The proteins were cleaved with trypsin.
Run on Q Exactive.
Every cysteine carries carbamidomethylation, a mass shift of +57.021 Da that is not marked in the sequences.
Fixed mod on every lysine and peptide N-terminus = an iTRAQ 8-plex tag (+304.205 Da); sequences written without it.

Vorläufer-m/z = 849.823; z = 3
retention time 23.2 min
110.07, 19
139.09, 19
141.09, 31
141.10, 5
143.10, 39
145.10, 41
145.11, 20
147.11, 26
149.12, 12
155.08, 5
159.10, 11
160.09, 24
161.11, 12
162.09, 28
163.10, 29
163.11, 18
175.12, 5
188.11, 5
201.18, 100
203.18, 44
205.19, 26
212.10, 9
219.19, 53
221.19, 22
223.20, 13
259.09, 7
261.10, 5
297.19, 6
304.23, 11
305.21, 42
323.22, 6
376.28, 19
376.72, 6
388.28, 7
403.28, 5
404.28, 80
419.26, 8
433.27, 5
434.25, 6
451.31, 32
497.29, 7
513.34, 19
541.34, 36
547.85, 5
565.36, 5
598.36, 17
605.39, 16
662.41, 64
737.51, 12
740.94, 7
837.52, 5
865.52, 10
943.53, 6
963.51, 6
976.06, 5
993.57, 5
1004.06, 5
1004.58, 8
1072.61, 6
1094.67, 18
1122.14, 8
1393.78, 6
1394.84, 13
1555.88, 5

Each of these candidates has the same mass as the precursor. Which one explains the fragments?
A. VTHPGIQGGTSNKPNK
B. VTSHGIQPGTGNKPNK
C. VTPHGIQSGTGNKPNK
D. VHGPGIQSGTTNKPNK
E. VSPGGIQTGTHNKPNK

D - VHGPGIQSGTTNKPNK. b and y ions matched in the spectrum: 6 for A, 6 for B, 6 for C, 14 for D and 6 for E.

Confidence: firm
Annotated peaks: 451.31 -> y1 +K; 565.36 -> y2 +N; 662.41 -> y3 +P; 1004.06 -> y14^2+; 1072.61 -> y15^2+ +H; 404.28 -> b1 +V; 541.34 -> b2 +H; 598.36 -> b3 +G; 376.72 -> b5^2+ +PG; 865.52 -> b6 +I; 433.27 -> b6^2+; 993.57 -> b7 +Q; 497.29 -> b7^2+; 943.53 -> b13^2+; 376.28 -> a1; 513.34 -> a2; 837.52 -> a6; 212.10 -> internal GPG; 110.07 -> H immonium; 305.21 -> cleaved tag